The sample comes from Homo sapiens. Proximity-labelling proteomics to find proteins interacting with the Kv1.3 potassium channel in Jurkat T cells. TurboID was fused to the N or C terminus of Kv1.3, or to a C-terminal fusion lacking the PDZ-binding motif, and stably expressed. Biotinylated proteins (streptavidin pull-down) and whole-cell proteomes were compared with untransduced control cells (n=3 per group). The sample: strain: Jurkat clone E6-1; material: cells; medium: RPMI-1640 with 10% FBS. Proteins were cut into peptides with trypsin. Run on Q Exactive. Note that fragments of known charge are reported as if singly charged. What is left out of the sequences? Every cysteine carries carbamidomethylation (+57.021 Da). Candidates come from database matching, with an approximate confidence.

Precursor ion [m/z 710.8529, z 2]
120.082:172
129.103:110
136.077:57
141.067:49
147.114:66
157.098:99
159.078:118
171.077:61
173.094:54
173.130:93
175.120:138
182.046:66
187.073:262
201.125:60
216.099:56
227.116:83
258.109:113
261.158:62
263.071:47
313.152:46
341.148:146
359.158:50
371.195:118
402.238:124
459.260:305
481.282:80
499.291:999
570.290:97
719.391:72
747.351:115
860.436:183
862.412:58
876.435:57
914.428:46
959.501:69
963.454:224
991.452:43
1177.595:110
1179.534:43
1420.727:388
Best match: QELKEM[Oxidation]RWER (strong, 90%)
PTMs: oxidation on M6; Theoretical neutral mass: 1419.6929 Da; Precursor error: -1.2 ppm; Explained intensity: 29%; Cleavages seen: 4 of 9; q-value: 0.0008; From protein: Ribonuclease 3 (DROSHA, Q9NRR4); Location: 1350-1359; Measured neutral mass: 1419.691 Da; Residues the ladder does not order: Q1-E2, E5-E9
Peak annotations: y1 (175.120); b2 (258.109); b3 (371.195); b4-18 (481.282); b4 (499.291); b7-17 (914.428)